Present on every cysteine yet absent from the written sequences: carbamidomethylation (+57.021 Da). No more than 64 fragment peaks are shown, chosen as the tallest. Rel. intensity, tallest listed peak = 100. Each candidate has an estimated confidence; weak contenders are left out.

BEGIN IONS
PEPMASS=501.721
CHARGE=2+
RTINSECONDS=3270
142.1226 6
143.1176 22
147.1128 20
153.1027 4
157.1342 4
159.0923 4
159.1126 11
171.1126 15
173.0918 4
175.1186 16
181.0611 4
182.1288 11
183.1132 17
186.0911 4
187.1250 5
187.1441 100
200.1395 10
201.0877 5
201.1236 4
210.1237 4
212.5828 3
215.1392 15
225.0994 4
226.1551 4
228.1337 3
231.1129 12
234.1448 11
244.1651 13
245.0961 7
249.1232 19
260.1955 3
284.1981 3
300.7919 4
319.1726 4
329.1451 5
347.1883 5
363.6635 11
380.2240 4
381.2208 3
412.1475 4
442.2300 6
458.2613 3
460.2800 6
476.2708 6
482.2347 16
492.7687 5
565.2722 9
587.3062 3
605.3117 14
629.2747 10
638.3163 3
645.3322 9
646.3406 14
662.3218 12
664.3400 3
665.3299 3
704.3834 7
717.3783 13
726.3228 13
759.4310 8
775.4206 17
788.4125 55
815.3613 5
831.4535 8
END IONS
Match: EFPM(+15.99)YSGR
Chance of being right: 0.90
Next best: none close
Molecular formula: C44H63N11O14S | Matched intensity: 17% | Cleavages seen: 5 of 7 | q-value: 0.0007 | Source protein: All-trans-retinol 13,14-reductase (Retsat, Q8VHE9) | Position in protein: 165-172
Identified fragments: 249.1232 -> a2, 482.2347 -> y4, 175.1186 -> y1, 726.3228 -> y6, 662.3218 -> y6-CH4SO, 363.6635 -> y6++, 629.2747 -> y5, 565.2722 -> y5-CH4SO, 319.1726 -> y3
Probably co-isolated: QVAVEELSK (2+), giving 147.1128 -> y1, 228.1337 -> b2, 234.1448 -> y2, 476.2708 -> y4, 605.3117 -> y5, 704.3834 -> y6, 775.4206 -> y7

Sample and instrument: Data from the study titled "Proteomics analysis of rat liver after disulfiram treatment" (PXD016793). Species: Rattus norvegicus. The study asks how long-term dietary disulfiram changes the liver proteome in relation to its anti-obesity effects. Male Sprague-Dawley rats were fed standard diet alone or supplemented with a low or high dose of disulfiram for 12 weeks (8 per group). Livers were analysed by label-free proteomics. Recorded for this sample: strain: Sprague-Dawley; material: liver; treatment: disulfiram; dose: 100 mg/kg body weight; medium: standard diet; time: 12 weeks. Digestion was done with trypsin. For these measurements the instrument was Q Exactive and fragmentation was done by HCD.